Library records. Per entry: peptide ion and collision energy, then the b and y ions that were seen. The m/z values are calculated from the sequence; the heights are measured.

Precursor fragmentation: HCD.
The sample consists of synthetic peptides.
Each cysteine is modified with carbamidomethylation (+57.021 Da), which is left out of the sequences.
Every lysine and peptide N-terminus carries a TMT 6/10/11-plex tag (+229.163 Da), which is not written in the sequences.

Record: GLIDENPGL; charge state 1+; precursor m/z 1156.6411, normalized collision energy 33
<peaks>
pk 286.176 120 "y3"
pk 287.192 140 "b1"
pk 400.219 20 "y4"
pk 400.276 460 "b2"
pk 513.360 330 "b3"
pk 628.387 999 "b4"
pk 757.429 519 "b5"
pk 871.472 839 "b6"
pk 968.525 50 "b7"
pk 1025.547 60 "b8"
</peaks>

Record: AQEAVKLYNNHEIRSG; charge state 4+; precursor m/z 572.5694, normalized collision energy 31
<peaks>
pk 163.071 50 "y2"
pk 319.172 70 "y3"
pk 349.683 490 "y6++"
pk 406.704 190 "y7++"
pk 429.266 100 "b2"
pk 432.257 480 "y4"
pk 463.726 50 "y8++"
pk 543.340 999 "b6++"
pk 545.257 50 "y9++"
pk 553.644 50 "y12+++"
pk 558.308 270 "b3"
pk 561.299 979 "y5"
pk 576.326 240 "b11+++"
pk 577.323 120 "y13+++"
pk 599.882 679 "b7++"
pk 619.340 310 "b12+++"
pk 620.337 60 "y14+++"
pk 629.346 250 "b4"
pk 681.413 250 "b8++"
pk 698.358 340 "y6"
pk 728.414 70 "b5"
pk 738.435 360 "b9++"
pk 780.428 150 "y11++"
pk 795.456 589 "b10++"
pk 812.401 170 "y7"
pk 829.962 50 "y12++"
pk 926.444 200 "y8"
pk 1089.507 60 "y9"
</peaks>

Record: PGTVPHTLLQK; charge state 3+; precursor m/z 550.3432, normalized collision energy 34
<peaks>
pk 309.213 30 "y3++"
pk 376.276 410 "y1"
pk 384.244 20 "b2"
pk 409.740 559 "b6++"
pk 416.279 10 "y5++"
pk 460.264 649 "b7++"
pk 484.808 30 "y6++"
pk 485.292 260 "b3"
pk 504.334 669 "y2"
pk 516.806 180 "b8++"
pk 533.335 90 "y7++"
pk 573.348 90 "b9++"
pk 584.361 999 "b4"
pk 617.418 649 "y3"
pk 637.377 50 "b10++"
pk 681.413 70 "b5"
pk 730.502 350 "y4"
pk 818.472 60 "b6"
pk 831.550 270 "y5"
pk 968.609 30 "y6"
pk 1065.662 30 "y7"
</peaks>

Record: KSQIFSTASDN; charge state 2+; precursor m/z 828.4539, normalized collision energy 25
<peaks>
pk 133.061 30 "y1"
pk 248.088 40 "y2"
pk 335.120 60 "y3"
pk 406.157 60 "y4"
pk 507.205 40 "y5"
pk 531.839 130 "b5++"
pk 575.355 130 "b6++"
pk 587.428 40 "b1"
pk 594.237 40 "y6"
pk 625.879 250 "b7++"
pk 661.398 500 "b8++"
pk 704.914 270 "b9++"
pk 741.305 50 "y7"
pk 762.427 999 "b10++"
pk 802.519 30 "b3"
pk 915.603 110 "b4"
pk 1149.703 60 "b6"
pk 1250.751 30 "b7"
pk 1321.788 20 "b8"
</peaks>

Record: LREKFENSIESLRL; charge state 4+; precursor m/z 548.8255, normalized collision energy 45
<peaks>
pk 132.102 60 "y1"
pk 250.181 80 "b2++"
pk 288.203 170 "y2"
pk 314.703 30 "b3++"
pk 343.254 150 "b1"
pk 378.246 50 "b5+++"
pk 401.287 90 "y3"
pk 421.260 320 "b6+++"
pk 459.275 200 "b7+++"
pk 488.319 430 "y4"
pk 525.980 120 "b9+++"
pk 568.994 280 "b10+++"
pk 598.005 70 "b11+++"
pk 617.362 999 "y5"
pk 628.398 130 "b3"
pk 631.387 190 "b6++"
pk 635.700 130 "b12+++"
pk 688.409 330 "b7++"
pk 730.446 190 "y6"
pk 731.925 280 "b8++"
pk 788.467 70 "b9++"
pk 817.478 140 "y7"
pk 852.988 80 "b10++"
pk 896.504 50 "b11++"
pk 931.521 110 "y8"
pk 1060.563 50 "y9"
</peaks>

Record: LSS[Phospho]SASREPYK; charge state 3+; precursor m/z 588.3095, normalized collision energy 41
<peaks>
pk 318.700 190 "y3++"
pk 343.254 330 "b1"
pk 376.276 709 "y1"
pk 430.286 100 "b2"
pk 461.271 40 "y5++"
pk 504.787 90 "y6++"
pk 539.339 360 "y2"
pk 583.822 140 "y8++"
pk 636.392 999 "y3"
pk 765.434 240 "y4"
</peaks>